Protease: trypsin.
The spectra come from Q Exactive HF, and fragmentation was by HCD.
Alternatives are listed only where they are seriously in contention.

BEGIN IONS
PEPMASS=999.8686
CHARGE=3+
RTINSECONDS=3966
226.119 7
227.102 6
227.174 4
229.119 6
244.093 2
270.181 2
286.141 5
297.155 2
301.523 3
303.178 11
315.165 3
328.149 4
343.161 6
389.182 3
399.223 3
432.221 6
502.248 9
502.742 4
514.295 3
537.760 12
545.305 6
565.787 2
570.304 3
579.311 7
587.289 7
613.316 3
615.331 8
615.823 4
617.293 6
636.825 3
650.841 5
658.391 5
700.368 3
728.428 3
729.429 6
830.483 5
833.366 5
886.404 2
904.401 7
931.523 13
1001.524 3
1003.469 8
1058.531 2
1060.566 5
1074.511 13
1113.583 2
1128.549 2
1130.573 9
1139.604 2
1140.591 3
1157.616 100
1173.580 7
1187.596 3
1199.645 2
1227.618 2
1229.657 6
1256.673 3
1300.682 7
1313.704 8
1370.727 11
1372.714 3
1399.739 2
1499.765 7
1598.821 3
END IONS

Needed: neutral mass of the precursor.
Subtract 1.00728 from the m/z and multiply the result by 3: 2996.584 Da.

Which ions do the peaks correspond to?
ion	m/z
y2	303.18
y3	432.22
y4	545.31
y5	658.39
y6	729.43
y7	830.48
y8	931.52
y9	1060.57
y10	1157.62
y10 2+	579.31
y11	1256.67
y12	1313.70
y13	1370.73
y14	1499.77
y15	1598.82
b2	227.17
b6	728.43
b10	1130.57
b11	1229.66
b12	1300.68
b13	1399.74
y10-H2O	1139.60
y10-NH3	1140.59
y10-H2O 2+	570.30
int(PQ)	226.12
int(PE)	227.10
int(LD)	229.12
int(EGG)	244.09
int(VAV)	270.18
int(DAV)	286.14
int(PET)	328.15
int(VEGG)	343.16
int(PQY)	389.18
int(AVVE)	399.22
int(PETTAL)	613.32
int(PQYLD)	617.29

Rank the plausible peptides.
* LLPQYLDTDAVAVVEGGVPETTALLEQR (99%)

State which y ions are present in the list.
y2, y3, y4, y5, y6, y7, y8, y9, y10, y11, y12, y13, y14 and y15.